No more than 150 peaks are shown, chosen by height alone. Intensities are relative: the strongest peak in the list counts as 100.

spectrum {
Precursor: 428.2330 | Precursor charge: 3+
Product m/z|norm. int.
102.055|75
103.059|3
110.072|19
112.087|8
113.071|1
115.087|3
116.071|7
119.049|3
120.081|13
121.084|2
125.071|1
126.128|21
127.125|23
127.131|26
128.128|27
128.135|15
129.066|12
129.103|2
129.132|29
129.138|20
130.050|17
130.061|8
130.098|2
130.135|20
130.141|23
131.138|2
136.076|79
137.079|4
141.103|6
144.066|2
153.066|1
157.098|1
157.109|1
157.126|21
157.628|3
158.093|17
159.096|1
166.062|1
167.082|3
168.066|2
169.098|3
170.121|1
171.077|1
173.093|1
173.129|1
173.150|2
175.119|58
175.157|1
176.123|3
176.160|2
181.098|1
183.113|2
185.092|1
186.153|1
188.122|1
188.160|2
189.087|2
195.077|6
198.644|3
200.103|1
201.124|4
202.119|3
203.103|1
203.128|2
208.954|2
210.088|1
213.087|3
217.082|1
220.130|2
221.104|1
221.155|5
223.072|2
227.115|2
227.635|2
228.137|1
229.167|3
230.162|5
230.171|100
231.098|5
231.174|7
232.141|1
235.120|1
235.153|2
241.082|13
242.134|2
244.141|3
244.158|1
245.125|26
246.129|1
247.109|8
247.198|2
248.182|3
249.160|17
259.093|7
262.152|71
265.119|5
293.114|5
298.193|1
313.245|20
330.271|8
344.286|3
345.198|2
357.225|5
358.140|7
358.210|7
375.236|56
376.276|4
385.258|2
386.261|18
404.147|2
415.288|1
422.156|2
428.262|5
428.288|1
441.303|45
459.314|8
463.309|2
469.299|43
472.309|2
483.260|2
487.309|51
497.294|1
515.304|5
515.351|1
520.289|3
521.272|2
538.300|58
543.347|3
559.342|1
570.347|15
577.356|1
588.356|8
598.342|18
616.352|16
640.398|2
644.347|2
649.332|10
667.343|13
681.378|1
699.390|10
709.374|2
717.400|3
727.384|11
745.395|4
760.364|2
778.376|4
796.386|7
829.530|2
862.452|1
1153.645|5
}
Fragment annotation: y1 +R = 175.12, y2 +S = 262.15, y3 +I = 375.24, y3++ = 188.12, y4 +Y = 538.30, y5 +E = 667.34, y6 +E = 796.39, y7 +K(+229.16) = 1153.65, b2 +EK(+229.16) = 487.31, b2++ = 244.16, b3 +E = 616.35, b4 +E = 745.40, y1-H2O = 157.11, y1-NH3 = 158.09, y2-H2O = 244.14, y2-NH3 = 245.13, y3-H2O = 357.23, y3-NH3 = 358.21, y4-H2O = 520.29, y4-NH3 = 521.27, y5-H2O = 649.33, y6-H2O = 778.38, b2-H2O = 469.30, b2-H2O++ = 235.15, b3-H2O = 598.34, b4-H2O = 727.38, a1 = 102.06, a2 = 459.31, a3 = 588.36, a4 = 717.40, internal IS-CO = 173.13, internal IS-H2O = 183.11, internal IS = 201.12, internal EE-CO = 231.10, internal EE-H2O = 241.08, internal EE = 259.09, internal EY-CO = 265.12, internal EY = 293.11, internal EEY-H2O = 404.15, internal EEY = 422.16, immonium R-NH3 = 112.09, immonium Y = 136.08, cleaved tag = 230.17, reporter ion = 126.13, reporter ion = 127.13, reporter ion = 127.13, reporter ion = 128.13, reporter ion = 128.14, reporter ion = 129.13, reporter ion = 129.14, reporter ion = 130.14, reporter ion = 130.14, reporter ion = 131.14, a1 isotope = 103.06, immonium Y isotope = 137.08, y1-NH3 isotope = 159.10, y1 isotope = 176.12, cleaved tag isotope = 231.17, y2-NH3 isotope = 246.13
Peptide: EK(+229.16)EEYISR [99%]
Molecular formula: C53[13C]4H92N13[15N]O19
Bonds covered: 7 of 7
Taxon: Homo sapiens

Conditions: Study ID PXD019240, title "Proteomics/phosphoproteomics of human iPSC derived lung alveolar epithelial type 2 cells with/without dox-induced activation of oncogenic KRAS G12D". Species: Homo sapiens. The sample: strain: iPSC line with NKX2-1 GFP and SFTPC tdTomato reporters; material: iPSC-derived alveolar epithelial type 2 cells; genotype: doxycycline-inducible KRAS G12D in AAVS1; extract: whole proteome; tmt mix: doxycycline vs vehicle. The proteins underwent trypsin digestion. Instrument | Q Exactive HF-X. Fragment m/z values are singly charged equivalents where a charge could be assigned, and as recorded otherwise.